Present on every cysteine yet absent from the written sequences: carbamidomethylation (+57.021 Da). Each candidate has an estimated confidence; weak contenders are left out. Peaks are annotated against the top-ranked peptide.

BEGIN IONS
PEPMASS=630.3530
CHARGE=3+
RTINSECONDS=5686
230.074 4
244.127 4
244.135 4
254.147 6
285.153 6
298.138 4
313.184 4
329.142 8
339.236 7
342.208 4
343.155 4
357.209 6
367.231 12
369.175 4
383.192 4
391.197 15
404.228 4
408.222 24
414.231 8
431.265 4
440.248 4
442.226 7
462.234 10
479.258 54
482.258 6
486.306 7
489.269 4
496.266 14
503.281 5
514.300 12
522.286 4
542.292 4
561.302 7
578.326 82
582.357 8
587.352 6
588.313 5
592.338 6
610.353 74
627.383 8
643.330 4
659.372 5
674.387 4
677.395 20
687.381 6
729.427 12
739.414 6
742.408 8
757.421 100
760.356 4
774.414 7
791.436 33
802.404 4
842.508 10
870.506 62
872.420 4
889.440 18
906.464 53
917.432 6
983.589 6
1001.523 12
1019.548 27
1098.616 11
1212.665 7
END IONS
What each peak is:
- int DN, 230.074
- b2, 244.127
- int PVG, 254.147
- int VAN, 285.153
- a3, 313.184
- int DNV, 329.142
- int PVGL, 367.231
- int DPVG, 369.175
- y3-NH3, 391.197
- y3, 408.222
- int GLFL, 431.265
- b4, 440.248
- int LDNV, 442.226
- y4-NH3, 462.234
- y4, 479.258
- int FLLD, 489.269
- int PVGLF, 514.300
- y5-NH3, 561.302
- y5, 578.326
- a6, 582.357
- b6-H2O, 592.338
- b6, 610.353
- int PVGLFL, 627.383
- y6, 677.395
- a7, 729.427
- b7-H2O, 739.414
- b7, 757.421
- y7-NH3, 774.414
- y7, 791.436
- a8, 842.508
- b8, 870.506
- y8-NH3, 889.440
- y8, 906.464
- b9, 983.589
- y9, 1019.548
- b10, 1098.616
- b11, 1212.665
Hits:
1) KDPVGLFLLDNVVANFK	99%
Formula: C89H141N21O24
Calculated monoisotopic mass: 1888.0458 Da
Precursor error: -4.6 ppm
Backbone bonds with an ion: 11 of 16

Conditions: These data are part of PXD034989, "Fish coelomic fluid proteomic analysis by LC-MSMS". The peptides result from digestion with trypsin. Source instrument: timsTOF Pro.